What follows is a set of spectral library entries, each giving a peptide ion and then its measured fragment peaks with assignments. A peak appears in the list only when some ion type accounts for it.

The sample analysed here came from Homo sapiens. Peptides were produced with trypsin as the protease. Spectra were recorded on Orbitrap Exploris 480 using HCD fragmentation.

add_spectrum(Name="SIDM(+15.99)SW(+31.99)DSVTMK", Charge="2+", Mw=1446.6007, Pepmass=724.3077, msms=[(129.102, 11, "y1-H2O"), (130.086, 7, "y1-NH3"), (147.113, 14, "y1"), (173.128, 100, "a2"), (183.113, 2, "b2-H2O"), (201.123, 18, "b2"), (263.069, 9, "internal-DM(+15.99)"), (278.153, 11, "y2"), (316.151, 13, "b3"), (350.102, 2, "internal-DM(+15.99)S"), (379.201, 23, "y3"), (421.132, 3, "internal-SW(+31.99)D"), (478.269, 4, "y4"), (565.302, 11, "y5"), (680.330, 10, "y6"), (881.378, 3, "y7-NH3"), (898.395, 8, "y7"), (967.423, 7, "y8-H2O"), (985.430, 29, "y8"), (1132.458, 5, "y9"), (1183.493, 19, "y10-CH4SO"), (1229.481, 2, "y10-H2O"), (1247.494, 17, "y10")])
Match confidence: probable

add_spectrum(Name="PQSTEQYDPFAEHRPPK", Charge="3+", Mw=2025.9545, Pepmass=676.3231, msms=[(120.081, 28, "imm F"), (129.102, 8, "y1-H2O"), (136.076, 33, "imm Y"), (147.113, 8, "y1"), (198.123, 27, "a2"), (217.133, 19, "internal-PF-CO"), (226.119, 59, "b2"), (240.098, 8, "internal-EQ-H2O"), (244.165, 13, "y2"), (245.129, 14, "internal-PF"), (258.108, 12, "internal-EQ"), (279.098, 11, "internal-YD"), (292.129, 5, "internal-QY"), (294.167, 8, "internal-HR"), (313.152, 13, "b3"), (317.692, 9, "y5^2+"), (341.218, 42, "y3"), (407.155, 7, "internal-QYD"), (414.199, 6, "b4"), (417.733, 11, "y7^2+"), (423.209, 5, "internal-EHR"), (445.207, 7, "internal-PFAE"), (446.190, 9, "internal-QSTE"), (491.265, 10, "y8^2+"), (494.246, 6, "internal-AEHR"), (497.321, 22, "y4"), (530.790, 12, "y9-H2O^2+"), (531.281, 7, "y9-NH3^2+"), (539.792, 100, "y9^2+"), (543.242, 14, "b5"), (597.310, 6, "y10^2+"), (634.378, 40, "y5"), (670.652, 5, "p-NH3^3+"), (671.299, 19, "b6"), (678.839, 7, "y11^2+"), (734.357, 10, "y12-NH3^2+"), (738.367, 14, "internal-PFAEHR"), (742.864, 6, "y12^2+"), (763.421, 25, "y6"), (807.386, 8, "y13^2+"), (834.469, 46, "y7"), (857.904, 6, "y14^2+"), (892.920, 7, "y15-NH3^2+"), (901.434, 25, "y15^2+"), (932.378, 9, "b8-NH3"), (949.390, 33, "b8"), (956.950, 12, "y16-NH3^2+"), (965.468, 5, "y16^2+"), (981.525, 21, "y8"), (1078.580, 93, "y9"), (1193.601, 17, "y10"), (1356.674, 10, "y11")])
Match confidence: confident